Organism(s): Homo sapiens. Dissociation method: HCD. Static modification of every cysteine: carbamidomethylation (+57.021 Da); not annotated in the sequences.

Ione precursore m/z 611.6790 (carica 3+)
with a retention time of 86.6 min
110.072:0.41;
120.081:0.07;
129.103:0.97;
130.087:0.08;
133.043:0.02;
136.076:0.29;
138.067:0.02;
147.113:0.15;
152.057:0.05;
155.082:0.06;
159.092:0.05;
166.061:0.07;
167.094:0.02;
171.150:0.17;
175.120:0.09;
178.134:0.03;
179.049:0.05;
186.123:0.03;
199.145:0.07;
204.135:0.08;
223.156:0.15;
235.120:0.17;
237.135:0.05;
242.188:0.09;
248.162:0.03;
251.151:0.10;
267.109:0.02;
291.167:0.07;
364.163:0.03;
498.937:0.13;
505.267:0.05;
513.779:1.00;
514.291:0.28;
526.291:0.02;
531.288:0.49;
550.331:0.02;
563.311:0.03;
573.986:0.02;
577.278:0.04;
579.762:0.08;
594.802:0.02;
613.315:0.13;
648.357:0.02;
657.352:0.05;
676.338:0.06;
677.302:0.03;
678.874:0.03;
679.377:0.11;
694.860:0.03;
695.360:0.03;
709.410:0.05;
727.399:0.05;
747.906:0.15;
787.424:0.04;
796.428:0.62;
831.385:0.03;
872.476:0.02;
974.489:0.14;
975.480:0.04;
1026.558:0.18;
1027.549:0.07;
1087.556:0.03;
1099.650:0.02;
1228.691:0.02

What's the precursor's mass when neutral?
Mass (neutral) 1832.015 Da, computed as (m/z − 1.00728) × 3.

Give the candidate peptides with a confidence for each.
LKPHEEPLRSEILSGK (99%)

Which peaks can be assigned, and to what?
110.072 [imm H] | 129.103 [y1-H2O+] | 130.087 [y1-NH3+] | 147.113 [y1+] | 186.123 [y2-H2O+] | 204.135 [y2+] | 242.188 [b2+] | 291.167 [y3+] | 364.163 [internal PHE] | 498.937 [y13+++] | 531.288 [y14+++] | 550.331 [y10++] | 573.986 [y15+++] | 679.377 [y12++] | 747.906 [y13++] | 787.424 [y14-H2O++] | 796.428 [y14++] | 872.476 [y8-NH3+] | 1099.650 [y10+] | 1228.691 [y11+]